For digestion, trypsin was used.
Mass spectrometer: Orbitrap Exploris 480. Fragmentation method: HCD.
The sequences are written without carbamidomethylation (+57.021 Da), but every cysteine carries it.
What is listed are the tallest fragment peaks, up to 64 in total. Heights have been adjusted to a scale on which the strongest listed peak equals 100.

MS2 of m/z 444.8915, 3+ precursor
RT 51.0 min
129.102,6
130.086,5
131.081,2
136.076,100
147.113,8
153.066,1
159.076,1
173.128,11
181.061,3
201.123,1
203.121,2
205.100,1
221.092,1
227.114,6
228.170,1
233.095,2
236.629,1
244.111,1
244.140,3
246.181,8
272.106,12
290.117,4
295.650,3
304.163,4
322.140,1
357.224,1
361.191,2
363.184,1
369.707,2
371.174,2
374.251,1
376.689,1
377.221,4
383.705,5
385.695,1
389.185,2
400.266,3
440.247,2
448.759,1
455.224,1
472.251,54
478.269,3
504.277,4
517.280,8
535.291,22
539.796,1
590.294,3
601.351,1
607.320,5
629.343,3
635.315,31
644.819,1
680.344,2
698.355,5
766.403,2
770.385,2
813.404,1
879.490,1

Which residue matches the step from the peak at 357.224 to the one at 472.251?
They sit 115.027 apart, and that matches aspartate (D) (residue mass 115.027).

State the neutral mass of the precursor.
(m/z − 1.00728) × 3 = 1331.653 Da.

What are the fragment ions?
y1 +K 147.113, y2 +V 246.181, y3 +M 377.221, y4 +T 478.269, y5 +G 535.291, y6 +Y 698.355, b2 +SR 244.140, b3 +I 357.224, b4 +D 472.251, b4 2+ 236.629, b5 +Y 635.315, y1-H2O 129.102, y1-NH3 130.086, y2-H2O 228.170, y5-H2O 517.280, y6-H2O 680.344, b2-NH3 227.114, b4-NH3 455.224, a5 607.320, internal-GT-CO 131.081, internal-GT 159.076, internal-TM-CO 205.100, internal-YG 221.092, internal-TM 233.095, internal-GTM-H2O 272.106, internal-GTM 290.117, internal-YGT 322.140, internal-GTMV 389.185, immonium Y 136.076

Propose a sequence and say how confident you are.
SRIDYYGTMVK
How sure: confident, 99%

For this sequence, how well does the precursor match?
The calculated m/z equals 444.8921; accordingly, the error equals -1.3 ppm.

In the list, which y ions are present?
y1, y2, y3, y4, y5 and y6.

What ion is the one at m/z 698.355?
m/z 698.355 = y6; the last 6 residues (YGTMVK), charge 1+.

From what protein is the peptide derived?
Digestive cysteine proteinase 2 (LOC113494464, A0A7E5VJZ2), residues 57 to 67.